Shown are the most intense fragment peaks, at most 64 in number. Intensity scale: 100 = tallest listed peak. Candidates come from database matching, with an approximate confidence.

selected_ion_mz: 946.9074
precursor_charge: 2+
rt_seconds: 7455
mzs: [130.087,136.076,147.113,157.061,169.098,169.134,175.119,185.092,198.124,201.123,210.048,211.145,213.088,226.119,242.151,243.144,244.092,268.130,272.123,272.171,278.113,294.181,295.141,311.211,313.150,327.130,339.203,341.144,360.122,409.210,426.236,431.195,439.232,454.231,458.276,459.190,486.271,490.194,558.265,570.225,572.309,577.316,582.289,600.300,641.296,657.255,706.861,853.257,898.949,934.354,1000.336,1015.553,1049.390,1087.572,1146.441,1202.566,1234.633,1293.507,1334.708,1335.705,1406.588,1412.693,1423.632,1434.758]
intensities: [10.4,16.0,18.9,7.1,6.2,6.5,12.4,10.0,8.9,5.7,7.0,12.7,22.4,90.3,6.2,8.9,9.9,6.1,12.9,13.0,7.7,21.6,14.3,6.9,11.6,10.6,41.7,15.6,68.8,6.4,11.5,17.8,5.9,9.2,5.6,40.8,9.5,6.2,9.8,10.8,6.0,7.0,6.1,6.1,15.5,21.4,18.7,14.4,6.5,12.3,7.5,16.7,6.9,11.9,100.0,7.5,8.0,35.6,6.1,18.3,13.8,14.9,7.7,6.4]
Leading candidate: no peptide assigned

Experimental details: Species listed for the study: Caenorhabditis elegans and Homo sapiens. Proteins were cut into peptides with trypsin. The measurements used Q Exactive HF as the mass spectrometer and HCD for fragmentation.